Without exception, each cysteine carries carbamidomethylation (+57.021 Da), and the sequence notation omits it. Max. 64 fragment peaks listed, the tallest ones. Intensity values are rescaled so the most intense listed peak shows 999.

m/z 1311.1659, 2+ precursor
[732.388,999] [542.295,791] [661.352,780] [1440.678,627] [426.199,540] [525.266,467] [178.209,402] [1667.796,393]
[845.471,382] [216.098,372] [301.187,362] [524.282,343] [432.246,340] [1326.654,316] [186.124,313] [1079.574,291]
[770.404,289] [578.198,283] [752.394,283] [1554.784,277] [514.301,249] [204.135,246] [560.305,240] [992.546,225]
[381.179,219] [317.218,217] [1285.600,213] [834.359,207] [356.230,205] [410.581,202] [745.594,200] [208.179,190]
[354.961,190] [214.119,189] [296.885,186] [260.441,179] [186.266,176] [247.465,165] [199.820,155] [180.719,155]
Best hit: TGGINVIDLANINSCSFIATQDLGK
Assignment confidence: confident, 99%
Not ruled out: none found
Modified residues: only the fixed ones
Cleavages seen: 14 of 24
Source protein: Acyl-protein synthetase LuxE domain-containing protein (Fjoh_0548, A5FMH9)
Species: Flavobacterium johnsoniae
Residues the ladder does not order: T1-G3, I4-V6, I7-D8, L9-A10, N11-I12, N13-C15, G24-K25
Assignments:
[732.388,999](y7) [542.295,791](b6) [661.352,780](y6) [1440.678,627](y13) [426.199,540](b5-NH3) [525.266,467](b6-NH3) [178.209,402](none) [1667.796,393](y15)
[845.471,382](y8) [216.098,372](b3) [301.187,362](none) [524.282,343](b6-H2O) [432.246,340](y4) [1326.654,316](none) [186.124,313](y2-H2O) [1079.574,291](y10)
[770.404,289](b8) [578.198,283](none) [752.394,283](b8-H2O) [1554.784,277](none) [514.301,249](a6) [204.135,246](y2) [560.305,240](y5) [992.546,225](y9)
[381.179,219](none) [317.218,217](y3) [1285.600,213](none) [834.359,207](none) [356.230,205](none) [410.581,202](none) [745.594,200](none) [208.179,190](none)
[354.961,190](none) [214.119,189](NV internal) [296.885,186](none) [260.441,179](none) [186.266,176](none) [247.465,165](none) [199.820,155](none) [180.719,155](none)

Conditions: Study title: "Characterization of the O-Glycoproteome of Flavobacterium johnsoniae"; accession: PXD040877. The sample was prepared from Flavobacterium johnsoniae UW101. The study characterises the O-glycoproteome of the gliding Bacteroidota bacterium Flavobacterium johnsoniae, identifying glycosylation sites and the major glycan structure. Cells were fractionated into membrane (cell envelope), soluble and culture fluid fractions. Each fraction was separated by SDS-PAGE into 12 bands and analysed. Conditions of this sample: strain: UW101; extract: SDS-PAGE gel bands, trypsin digest. Digestion: trypsin. Note that the instrument was Orbitrap Fusion Lumos.